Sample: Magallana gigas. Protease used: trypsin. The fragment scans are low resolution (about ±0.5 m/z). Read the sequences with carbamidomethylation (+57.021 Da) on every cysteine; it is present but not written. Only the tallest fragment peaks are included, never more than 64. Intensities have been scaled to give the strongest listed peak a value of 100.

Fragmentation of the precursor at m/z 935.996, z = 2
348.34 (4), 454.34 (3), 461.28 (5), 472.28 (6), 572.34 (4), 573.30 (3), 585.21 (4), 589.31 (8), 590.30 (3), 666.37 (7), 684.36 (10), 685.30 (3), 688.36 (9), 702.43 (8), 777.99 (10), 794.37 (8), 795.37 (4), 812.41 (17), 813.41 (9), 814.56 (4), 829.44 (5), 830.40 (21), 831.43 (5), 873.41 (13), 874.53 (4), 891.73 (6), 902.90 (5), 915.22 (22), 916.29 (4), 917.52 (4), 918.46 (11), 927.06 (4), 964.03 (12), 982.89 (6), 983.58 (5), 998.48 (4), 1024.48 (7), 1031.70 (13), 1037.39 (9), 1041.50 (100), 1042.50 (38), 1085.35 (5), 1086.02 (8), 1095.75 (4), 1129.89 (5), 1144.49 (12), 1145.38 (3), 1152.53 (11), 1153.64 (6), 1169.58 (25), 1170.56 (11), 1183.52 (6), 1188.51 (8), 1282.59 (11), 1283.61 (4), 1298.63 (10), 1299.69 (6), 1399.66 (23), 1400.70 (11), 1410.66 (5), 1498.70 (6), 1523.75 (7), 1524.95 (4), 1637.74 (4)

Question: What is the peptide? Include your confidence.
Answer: TTAVVTEQPAGQVQLNSK
Reliability: 99%

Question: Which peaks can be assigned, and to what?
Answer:
y4 461.28
y5 589.31
y6 688.36
y8 873.41
y10 1041.50
y11 1169.58
y11^2 585.21
y12 1298.63
y13 1399.66
y14 1498.70
b5 472.28
b6 573.30
b7 702.43
b8 830.40
b10 998.48
b12 1183.52
b13 1282.59
b14 1410.66
b15 1523.75
b16 1637.74
y5-NH3 572.34
y10-NH3 1024.48
y11-NH3 1152.53
b5-H2O 454.34
b7-H2O 684.36
b8-H2O 812.41
b11-H2O 1037.39
precursor-H2O^2 927.06
y5 M+1 590.30
b8 M+1 831.43
y8 M+1 874.53
y10 M+1 1042.50
y11-NH3 M+1 1153.64
y11 M+1 1170.56
b13 M+1 1283.61
y12 M+1 1299.69
y13 M+1 1400.70
b15 M+1 1524.95

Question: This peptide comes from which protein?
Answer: Caspase-2 (CGI_10014678, K1Q2N6), residues 327 to 344; it is shared, with other genes numbering 6.